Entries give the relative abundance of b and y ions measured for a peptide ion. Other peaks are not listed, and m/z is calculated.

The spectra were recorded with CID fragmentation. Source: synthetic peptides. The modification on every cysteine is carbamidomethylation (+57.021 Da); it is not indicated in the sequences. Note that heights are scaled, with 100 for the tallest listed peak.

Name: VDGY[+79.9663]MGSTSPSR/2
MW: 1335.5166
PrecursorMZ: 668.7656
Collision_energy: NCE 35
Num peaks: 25
215.103 5 b2
262.151 6 y2
272.124 6 b3
346.172 1 y7^2
359.204 71 y3
411.692 1 y8^2
446.236 71 y4
515.154 44 b4
533.207 7 y9^2
547.283 48 y5
561.718 40 y10^2
619.231 65 y11^2
634.315 30 y6
646.194 55 b5
691.337 100 y7
703.216 9 b6
790.248 13 b7
822.377 88 y8
891.295 12 b8
978.327 15 b9
1065.407 10 y9
1075.380 6 b10
1122.429 34 y10
1162.412 1 b11
1237.455 6 y11

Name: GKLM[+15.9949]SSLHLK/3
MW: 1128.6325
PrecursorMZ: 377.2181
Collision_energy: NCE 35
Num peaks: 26
130.602 7 y2^2
147.113 9 y1
186.124 29 b2
199.132 15 y3^2
223.625 9 b4^2
255.674 7 y4^2
260.197 20 y2
267.141 2 b5^2
299.208 15 b3
310.657 9 b6^2
342.706 16 y6^2
367.199 7 b7^2
397.256 35 y3
416.223 24 y7^2
435.729 35 b8^2
446.243 9 b4
472.765 100 y8^2
492.271 22 b9^2
510.340 42 y4
533.275 4 b5
536.813 5 y9^2
597.372 13 y5
620.307 7 b6
684.404 36 y6
733.391 5 b7
831.439 2 y7

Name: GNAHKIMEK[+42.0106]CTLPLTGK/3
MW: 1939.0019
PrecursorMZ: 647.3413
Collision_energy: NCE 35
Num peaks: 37
204.134 2 y2
243.109 3 b3
258.163 2 y5^2
305.182 6 y3
314.705 2 y6^2
376.697 2 b7^2
380.168 5 b4
418.266 2 y4
441.219 4 b8^2
445.244 6 y8^2
508.263 5 b5
515.319 43 y5
526.271 24 b9^2
530.297 11 y9^2
594.818 4 y10^2
606.287 20 b10^2
621.347 13 b6
628.403 37 y6
656.810 2 b11^2
660.339 3 y11^2
713.352 17 b12^2
716.881 21 y12^2
729.451 25 y7
752.387 9 b7
761.879 4 b13^2
780.928 13 y13^2
818.421 8 b14^2
849.458 100 y14^2
868.945 12 b15^2
881.430 9 b8
884.976 12 y15^2
889.481 26 y8
897.456 4 b16^2
1051.535 5 b9
1059.587 5 y9
1188.629 1 y10
1425.698 1 b12

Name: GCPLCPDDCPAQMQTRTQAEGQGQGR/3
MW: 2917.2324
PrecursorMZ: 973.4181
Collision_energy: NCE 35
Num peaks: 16
428.196 3 b4
588.227 11 b5
602.300 2 y6
644.821 1 y12^2
774.371 2 y14^2
838.400 1 y15^2
915.333 2 b8
922.445 6 y17^2
1002.460 16 y18^2
1059.974 7 y19^2
1117.487 2 y20^2
1158.977 1 b20^2
1166.014 100 y21^2
1246.029 33 y22^2
1302.571 2 y23^2
1351.097 28 y24^2

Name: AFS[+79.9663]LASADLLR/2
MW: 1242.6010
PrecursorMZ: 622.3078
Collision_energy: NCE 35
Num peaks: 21
219.113 8 b2
288.203 28 y2
294.179 1 y5^2
373.214 10 y7^2
386.111 7 b3
401.287 53 y3
429.756 2 y8^2
499.195 4 b4
513.255 3 y9^2
516.314 26 y4
570.232 21 b5
587.351 36 y5
657.264 4 b6
674.383 100 y6
728.302 3 b7
745.420 74 y7
843.328 5 b8
858.504 18 y8
956.412 2 b9
1025.503 16 y9
1069.497 3 b10

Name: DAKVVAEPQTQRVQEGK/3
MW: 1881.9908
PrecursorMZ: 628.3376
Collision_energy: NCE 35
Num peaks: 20
204.134 2 y2
315.166 4 b3
414.235 13 b4
513.303 5 b5
537.289 1 y9^2
560.304 5 y5
584.340 4 b6
585.815 25 y10^2
650.336 7 y11^2
685.855 34 y12^2
713.383 5 b7
735.389 100 y13^2
775.918 3 b14^2
784.923 85 y14^2
810.436 1 b8
840.439 9 b15^2
848.971 5 y15^2
868.950 2 b16^2
945.511 1 y8
1170.623 2 y10

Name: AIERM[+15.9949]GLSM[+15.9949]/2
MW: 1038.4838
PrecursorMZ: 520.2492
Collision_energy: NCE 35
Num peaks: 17
166.053 48 y1
185.128 10 b2
253.085 48 y2
314.171 3 b3
366.169 7 y3
423.191 10 y4
428.189 45 y7^2
437.726 24 b8^2
470.272 24 b4
484.731 17 y8^2
570.226 10 y5
617.308 14 b5
674.329 7 b6
726.327 48 y6
787.413 100 b7
855.370 48 y7
874.445 66 b8

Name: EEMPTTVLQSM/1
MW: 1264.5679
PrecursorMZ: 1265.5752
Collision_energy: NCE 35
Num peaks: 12
390.133 3 b3
478.233 3 y4
577.301 7 y5
588.233 2 b5
678.349 11 y6
689.281 9 b6
788.349 72 b7
876.450 100 y8
901.434 58 b8
1007.490 46 y9
1029.492 75 b9
1116.524 60 b10

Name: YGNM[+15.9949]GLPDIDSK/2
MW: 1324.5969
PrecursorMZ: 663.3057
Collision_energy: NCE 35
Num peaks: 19
234.145 10 y2
335.135 4 b3
349.172 10 y3
462.256 12 y4
482.170 9 b4
539.192 2 b5
553.263 13 y10^2
577.283 3 y5
581.774 4 y11^2
652.276 30 b6
674.336 100 y6
787.420 6 y7
844.441 24 y8
864.356 6 b8
977.440 7 b9
991.477 5 y9
1092.467 16 b10
1162.541 1 y11
1179.499 1 b11

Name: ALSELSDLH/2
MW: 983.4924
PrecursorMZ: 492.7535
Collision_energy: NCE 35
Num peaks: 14
185.128 25 b2
269.161 9 y2
272.160 9 b3
384.188 20 y3
401.203 40 b4
457.235 6 y8^2
471.220 51 y4
514.287 19 b5
584.304 28 y5
601.319 9 b6
713.346 13 y6
716.346 6 b7
800.378 100 y7
829.430 3 b8

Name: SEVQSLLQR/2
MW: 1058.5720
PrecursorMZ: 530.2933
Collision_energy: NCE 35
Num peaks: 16
175.119 10 y1
217.082 50 b2
303.178 30 y2
308.692 1 y5^2
316.150 34 b3
372.722 6 y6^2
416.262 73 y3
422.256 100 y7^2
444.209 22 b4
486.777 8 y8^2
616.378 99 y5
644.325 19 b6
744.436 73 y6
757.409 17 b7
843.505 50 y7
885.468 10 b8

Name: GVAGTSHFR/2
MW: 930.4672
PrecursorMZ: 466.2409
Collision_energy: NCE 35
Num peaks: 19
157.097 7 b2
175.119 3 y1
228.134 4 b3
273.643 1 y4^2
285.156 2 b4
322.187 8 y2
324.167 3 y5^2
352.677 21 y6^2
379.185 22 b8^2
386.203 9 b5
388.196 100 y7^2
437.730 4 y8^2
459.246 12 y3
546.278 18 y4
610.294 4 b7
647.326 10 y5
704.347 22 y6
757.363 7 b8
775.385 27 y7